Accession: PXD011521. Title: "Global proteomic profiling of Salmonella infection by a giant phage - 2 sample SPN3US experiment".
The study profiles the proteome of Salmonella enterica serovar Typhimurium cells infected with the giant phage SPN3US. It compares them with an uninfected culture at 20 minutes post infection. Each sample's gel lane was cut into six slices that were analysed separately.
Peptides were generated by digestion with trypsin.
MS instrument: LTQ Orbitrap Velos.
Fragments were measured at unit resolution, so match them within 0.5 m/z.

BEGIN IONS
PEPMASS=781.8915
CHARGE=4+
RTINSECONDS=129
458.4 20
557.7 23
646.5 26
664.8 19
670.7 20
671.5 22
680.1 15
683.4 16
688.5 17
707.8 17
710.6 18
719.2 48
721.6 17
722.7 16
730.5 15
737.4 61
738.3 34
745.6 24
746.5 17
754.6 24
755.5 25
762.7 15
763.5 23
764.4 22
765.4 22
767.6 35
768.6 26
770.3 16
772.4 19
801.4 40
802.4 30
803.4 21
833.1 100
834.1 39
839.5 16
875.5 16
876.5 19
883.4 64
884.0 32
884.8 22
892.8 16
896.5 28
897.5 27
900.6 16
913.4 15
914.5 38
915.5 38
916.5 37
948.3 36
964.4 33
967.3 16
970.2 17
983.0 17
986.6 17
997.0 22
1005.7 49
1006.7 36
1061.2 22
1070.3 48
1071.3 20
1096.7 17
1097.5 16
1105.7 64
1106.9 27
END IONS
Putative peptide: SETIEQLIAEDETLDANELGEILHAIEK as its M+1 isotope (prob. 0.90)
Elemental formula: C134H219N33O52 | Calculated mass: 3122.5507 Da | Explained intensity: 35% | Backbone bonds with an ion: 10 of 27
Assignments: y15++ (833.1), y20++ (1105.7), y16++ (883.4), y20+++ (737.4), y18++ (1005.7), y13++ (719.2), y19++ (1070.3), b7+ (801.4), b8+ (914.5), y17++ (948.3), b8-H2O+ (896.5), y6+ (710.6), b6+ (688.5)